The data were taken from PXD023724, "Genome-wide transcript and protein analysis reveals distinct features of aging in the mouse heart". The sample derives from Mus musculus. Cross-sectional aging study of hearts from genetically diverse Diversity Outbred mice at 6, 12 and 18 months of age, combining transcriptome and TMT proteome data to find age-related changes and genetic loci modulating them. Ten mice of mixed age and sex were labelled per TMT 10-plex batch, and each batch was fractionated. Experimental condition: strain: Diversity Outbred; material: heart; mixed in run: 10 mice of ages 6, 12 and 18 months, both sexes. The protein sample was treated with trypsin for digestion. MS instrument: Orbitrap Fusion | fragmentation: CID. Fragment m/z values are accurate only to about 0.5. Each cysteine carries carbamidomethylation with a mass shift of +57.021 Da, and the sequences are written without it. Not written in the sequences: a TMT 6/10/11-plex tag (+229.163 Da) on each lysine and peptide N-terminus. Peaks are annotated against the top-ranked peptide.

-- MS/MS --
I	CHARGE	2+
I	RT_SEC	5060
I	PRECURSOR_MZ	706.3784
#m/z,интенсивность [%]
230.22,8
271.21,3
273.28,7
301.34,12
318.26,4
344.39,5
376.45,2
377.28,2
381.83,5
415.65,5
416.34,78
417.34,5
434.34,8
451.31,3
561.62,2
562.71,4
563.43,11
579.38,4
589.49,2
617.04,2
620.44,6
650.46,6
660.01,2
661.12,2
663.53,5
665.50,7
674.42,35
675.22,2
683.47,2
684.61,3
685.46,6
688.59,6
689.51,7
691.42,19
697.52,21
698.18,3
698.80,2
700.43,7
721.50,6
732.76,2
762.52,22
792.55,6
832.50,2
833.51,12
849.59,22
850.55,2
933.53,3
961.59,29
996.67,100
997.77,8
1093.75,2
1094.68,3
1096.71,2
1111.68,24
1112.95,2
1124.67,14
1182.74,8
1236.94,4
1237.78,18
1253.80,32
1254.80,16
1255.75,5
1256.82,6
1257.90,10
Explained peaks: 451.31 -> y3 +YLR | 579.38 -> y4 +Q | 650.46 -> y5 +A | 721.50 -> y6 +A | 792.55 -> y7 +A | 849.59 -> y8 +G | 996.67 -> y9 +F | 1111.68 -> y10 +D | 301.34 -> b1 +A | 416.34 -> b2 +D | 563.43 -> b3 +F | 620.44 -> b4 +G | 691.42 -> b5 +A | 762.52 -> b6 +A | 833.51 -> b7 +A | 961.59 -> b8 +Q | 1124.67 -> b9 +Y | 1237.78 -> b10 +L | 271.21 -> y2-NH3 | 434.34 -> y3-NH3 | 832.50 -> y8-NH3 | 1093.75 -> y10-H2O | 1094.68 -> y10-NH3 | 273.28 -> a1 | 663.53 -> a5 | 1096.71 -> a9 | 697.52 -> parent-H2O²⁺ | 417.34 -> b2 M+1 | 850.55 -> y8 M+1 | 997.77 -> y9 M+1
Match: ADFGAAAQYLR 99%
Mods: only the fixed ones
Calculated monoisotopic mass: 1410.7459 Da
Intensity explained: 68%
Bond coverage: 10 of 10
Organism: Mus musculus
Precursor neutral mass: 1410.742 Da
Termini: one end was not made by the enzyme
Order taken from the database: none